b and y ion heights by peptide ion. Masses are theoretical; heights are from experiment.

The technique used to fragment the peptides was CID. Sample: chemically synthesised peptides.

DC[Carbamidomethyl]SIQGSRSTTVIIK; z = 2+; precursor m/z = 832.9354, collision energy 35
pico m/z 260.197, int. 6 [y2]
pico m/z 276.065, int. 10 [b2]
pico m/z 363.097, int. 6 [b3]
pico m/z 373.281, int. 25 [y3]
pico m/z 459.293, int. 8 [y8^2]
pico m/z 472.349, int. 8 [y4]
pico m/z 476.181, int. 2 [b4]
pico m/z 531.319, int. 17 [y10^2]
pico m/z 546.741, int. 12 [b10^2]
pico m/z 573.397, int. 8 [y5]
pico m/z 595.349, int. 6 [y11^2]
pico m/z 597.264, int. 10 [b11^2]
pico m/z 604.240, int. 8 [b5]
pico m/z 646.799, int. 10 [b12^2]
pico m/z 651.891, int. 6 [y12^2]
pico m/z 661.261, int. 8 [b6]
pico m/z 674.445, int. 4 [y6]
pico m/z 695.407, int. 10 [y13^2]
pico m/z 703.341, int. 40 [b13^2]
pico m/z 748.293, int. 10 [b7]
pico m/z 759.883, int. 12 [b14^2]
pico m/z 761.477, int. 8 [y7]
pico m/z 775.422, int. 100 [y14^2]
pico m/z 904.394, int. 6 [b8]
pico m/z 917.578, int. 4 [y8]
pico m/z 1061.631, int. 6 [y10]
pico m/z 1092.474, int. 6 [b10]
pico m/z 1189.690, int. 15 [y11]
pico m/z 1193.521, int. 8 [b11]
pico m/z 1292.590, int. 29 [b12]
pico m/z 1389.806, int. 12 [y13]
pico m/z 1405.674, int. 38 [b13]
pico m/z 1518.758, int. 25 [b14]

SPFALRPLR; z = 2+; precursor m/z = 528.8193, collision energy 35
pico m/z 175.119, int. 50 [y1]
pico m/z 185.092, int. 13 [b2]
pico m/z 271.182, int. 5 [y4^2]
pico m/z 288.203, int. 3 [y2]
pico m/z 327.724, int. 5 [y5^2]
pico m/z 332.160, int. 25 [b3]
pico m/z 363.243, int. 17 [y6^2]
pico m/z 385.256, int. 100 [y3]
pico m/z 403.198, int. 36 [b4]
pico m/z 436.777, int. 46 [y7^2]
pico m/z 441.763, int. 5 [b8^2]
pico m/z 485.303, int. 44 [y8^2]
pico m/z 516.282, int. 12 [b5]
pico m/z 541.357, int. 10 [y4]
pico m/z 654.441, int. 18 [y5]
pico m/z 672.383, int. 62 [b6]
pico m/z 725.478, int. 20 [y6]
pico m/z 769.436, int. 5 [b7]
pico m/z 872.547, int. 8 [y7]
pico m/z 882.520, int. 98 [b8]

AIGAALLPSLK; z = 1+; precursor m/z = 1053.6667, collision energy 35
pico m/z 313.187, int. 2 [b4]
pico m/z 347.229, int. 2 [y3]
pico m/z 384.224, int. 11 [b5]
pico m/z 444.282, int. 100 [y4]
pico m/z 497.308, int. 45 [b6]
pico m/z 557.366, int. 28 [y5]
pico m/z 610.392, int. 29 [b7]
pico m/z 670.450, int. 12 [y6]
pico m/z 707.445, int. 3 [b8]
pico m/z 741.487, int. 13 [y7]
pico m/z 794.477, int. 13 [b9]
pico m/z 812.524, int. 6 [y8]
pico m/z 869.545, int. 23 [y9]
pico m/z 907.561, int. 13 [b10]
pico m/z 982.630, int. 3 [y10]

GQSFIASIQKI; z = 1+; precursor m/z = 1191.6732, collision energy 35
pico m/z 388.255, int. 7 [y3]
pico m/z 420.188, int. 88 [b4]
pico m/z 501.340, int. 28 [y4]
pico m/z 533.272, int. 16 [b5]
pico m/z 588.372, int. 100 [y5]
pico m/z 604.309, int. 25 [b6]
pico m/z 659.409, int. 93 [y6]
pico m/z 691.341, int. 28 [b7]
pico m/z 772.493, int. 39 [y7]
pico m/z 804.425, int. 64 [b8]
pico m/z 919.561, int. 29 [y8]
pico m/z 932.484, int. 38 [b9]
pico m/z 1006.593, int. 63 [y9]
pico m/z 1060.579, int. 50 [b10]

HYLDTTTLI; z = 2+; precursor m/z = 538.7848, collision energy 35
pico m/z 245.186, int. 13 [y2]
pico m/z 416.695, int. 5 [b7^2]
pico m/z 473.237, int. 100 [b8^2]
pico m/z 731.336, int. 5 [b6]
pico m/z 832.384, int. 36 [b7]
pico m/z 945.468, int. 26 [b8]

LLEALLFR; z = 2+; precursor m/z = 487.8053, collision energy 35
pico m/z 175.119, int. 3 [y1]
pico m/z 227.175, int. 40 [b2]
pico m/z 322.187, int. 27 [y2]
pico m/z 356.218, int. 13 [b3]
pico m/z 374.721, int. 5 [y6^2]
pico m/z 427.255, int. 14 [b4]
pico m/z 431.263, int. 6 [y7^2]
pico m/z 435.271, int. 30 [y3]
pico m/z 540.339, int. 19 [b5]
pico m/z 548.355, int. 17 [y4]
pico m/z 619.393, int. 25 [y5]
pico m/z 653.423, int. 17 [b6]
pico m/z 748.435, int. 100 [y6]
pico m/z 800.492, int. 4 [b7]
pico m/z 861.519, int. 3 [y7]

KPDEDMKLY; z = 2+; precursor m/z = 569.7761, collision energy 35
pico m/z 182.081, int. 7 [y1]
pico m/z 226.155, int. 10 [b2]
pico m/z 295.165, int. 24 [y2]
pico m/z 341.182, int. 7 [b3]
pico m/z 423.260, int. 10 [y3]
pico m/z 457.202, int. 4 [y7^2]
pico m/z 470.225, int. 100 [b4]
pico m/z 479.239, int. 92 [b8^2]
pico m/z 505.729, int. 14 [y8^2]
pico m/z 554.301, int. 30 [y4]
pico m/z 585.251, int. 33 [b5]
pico m/z 669.328, int. 3 [y5]
pico m/z 716.292, int. 21 [b6]
pico m/z 798.370, int. 8 [y6]
pico m/z 844.387, int. 65 [b7]
pico m/z 913.397, int. 11 [y7]
pico m/z 957.471, int. 7 [b8]
pico m/z 1010.450, int. 16 [y8]

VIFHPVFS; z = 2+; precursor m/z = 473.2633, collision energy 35
pico m/z 213.160, int. 29 [b2]
pico m/z 249.147, int. 8 [b4^2]
pico m/z 253.118, int. 24 [y2]
pico m/z 347.208, int. 4 [b6^2]
pico m/z 360.228, int. 5 [b3]
pico m/z 420.742, int. 51 [b7^2]
pico m/z 423.729, int. 6 [y7^2]
pico m/z 449.239, int. 15 [y4]
pico m/z 497.287, int. 11 [b4]
pico m/z 586.298, int. 3 [y5]
pico m/z 693.408, int. 42 [b6]
pico m/z 733.367, int. 100 [y6]
pico m/z 840.477, int. 46 [b7]
pico m/z 846.451, int. 4 [y7]

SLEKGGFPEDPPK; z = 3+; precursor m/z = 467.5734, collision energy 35
pico m/z 171.113, int. 3 [y3^2]
pico m/z 201.123, int. 8 [b2]
pico m/z 330.166, int. 1 [b3]
pico m/z 341.218, int. 60 [y3]
pico m/z 360.190, int. 5 [b7^2]
pico m/z 408.716, int. 3 [b8^2]
pico m/z 456.245, int. 3 [y4]
pico m/z 458.261, int. 2 [b4]
pico m/z 530.751, int. 28 [b10^2]
pico m/z 536.277, int. 2 [y10^2]
pico m/z 572.304, int. 1 [b6]
pico m/z 585.288, int. 3 [y5]
pico m/z 600.798, int. 100 [y11^2]
pico m/z 657.340, int. 2 [y12^2]
pico m/z 682.341, int. 11 [y6]
pico m/z 719.372, int. 22 [b7]

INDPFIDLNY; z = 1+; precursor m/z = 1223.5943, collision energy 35
pico m/z 524.235, int. 1 [y4]
pico m/z 587.282, int. 14 [b5]
pico m/z 637.319, int. 7 [y5]
pico m/z 700.366, int. 59 [b6]
pico m/z 815.393, int. 41 [b7]
pico m/z 881.440, int. 54 [y7]
pico m/z 928.477, int. 100 [b8]
pico m/z 996.467, int. 16 [y8]
pico m/z 1042.520, int. 76 [b9]
pico m/z 1110.510, int. 2 [y9]

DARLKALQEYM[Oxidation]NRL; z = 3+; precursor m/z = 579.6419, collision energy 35
pico m/z 328.198, int. 1 [b6^2]
pico m/z 343.172, int. 3 [b3]
pico m/z 384.740, int. 3 [b7^2]
pico m/z 402.246, int. 4 [y3]
pico m/z 448.769, int. 4 [b8^2]
pico m/z 456.257, int. 4 [b4]
pico m/z 485.227, int. 6 [y7^2]
pico m/z 513.291, int. 7 [b9^2]
pico m/z 541.769, int. 100 [y8^2]
pico m/z 549.281, int. 7 [y4]
pico m/z 584.352, int. 3 [b5]
pico m/z 655.389, int. 3 [b6]
pico m/z 697.877, int. 1 [y11^2]
pico m/z 712.345, int. 16 [y5]
pico m/z 768.473, int. 7 [b7]
pico m/z 803.412, int. 3 [b13^2]
pico m/z 841.387, int. 16 [y6]
pico m/z 896.531, int. 1 [b8]
pico m/z 969.446, int. 4 [y7]

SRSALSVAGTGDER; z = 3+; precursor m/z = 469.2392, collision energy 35
pico m/z 304.162, int. 44 [y2]
pico m/z 317.643, int. 4 [y6^2]
pico m/z 351.201, int. 36 [b7^2]
pico m/z 353.162, int. 12 [y7^2]
pico m/z 386.719, int. 100 [b8^2]
pico m/z 415.230, int. 16 [b9^2]
pico m/z 419.188, int. 8 [y3]
pico m/z 476.210, int. 32 [y4]
pico m/z 494.265, int. 4 [b11^2]
pico m/z 515.294, int. 8 [b5]
pico m/z 551.778, int. 4 [b12^2]
pico m/z 577.258, int. 12 [y5]
pico m/z 581.789, int. 4 [y12^2]
pico m/z 602.326, int. 20 [b6]
pico m/z 616.299, int. 72 [b13^2]
pico m/z 634.279, int. 56 [y6]
pico m/z 659.839, int. 4 [y13^2]
pico m/z 701.394, int. 40 [b7]
pico m/z 705.316, int. 12 [y7]
pico m/z 772.431, int. 12 [b8]

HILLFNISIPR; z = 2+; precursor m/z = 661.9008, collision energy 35
pico m/z 251.150, int. 23 [b2]
pico m/z 272.172, int. 9 [y2]
pico m/z 364.234, int. 8 [b3]
pico m/z 385.256, int. 8 [y3]
pico m/z 472.288, int. 10 [y4]
pico m/z 477.318, int. 10 [b4]
pico m/z 585.372, int. 5 [y5]
pico m/z 624.387, int. 7 [b5]
pico m/z 699.415, int. 10 [y6]
pico m/z 738.430, int. 3 [b6]
pico m/z 846.483, int. 30 [y7]
pico m/z 851.514, int. 6 [b7]
pico m/z 938.546, int. 7 [b8]
pico m/z 959.567, int. 28 [y8]
pico m/z 1051.630, int. 9 [b9]
pico m/z 1072.651, int. 100 [y9]
pico m/z 1185.735, int. 8 [y10]

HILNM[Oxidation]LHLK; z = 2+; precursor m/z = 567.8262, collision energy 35
pico m/z 251.150, int. 38 [b2]
pico m/z 260.197, int. 5 [y2]
pico m/z 364.234, int. 4 [b3]
pico m/z 386.213, int. 1 [y6^2]
pico m/z 397.256, int. 5 [y3]
pico m/z 438.231, int. 31 [b7^2]
pico m/z 478.277, int. 3 [b4]
pico m/z 494.773, int. 16 [b8^2]
pico m/z 499.297, int. 14 [y8^2]
pico m/z 510.340, int. 14 [y4]
pico m/z 625.313, int. 4 [b5]
pico m/z 657.375, int. 2 [y5]
pico m/z 738.397, int. 10 [b6]
pico m/z 771.418, int. 15 [y6]
pico m/z 875.456, int. 12 [b7]
pico m/z 884.502, int. 100 [y7]
pico m/z 988.540, int. 10 [b8]
pico m/z 997.586, int. 12 [y8]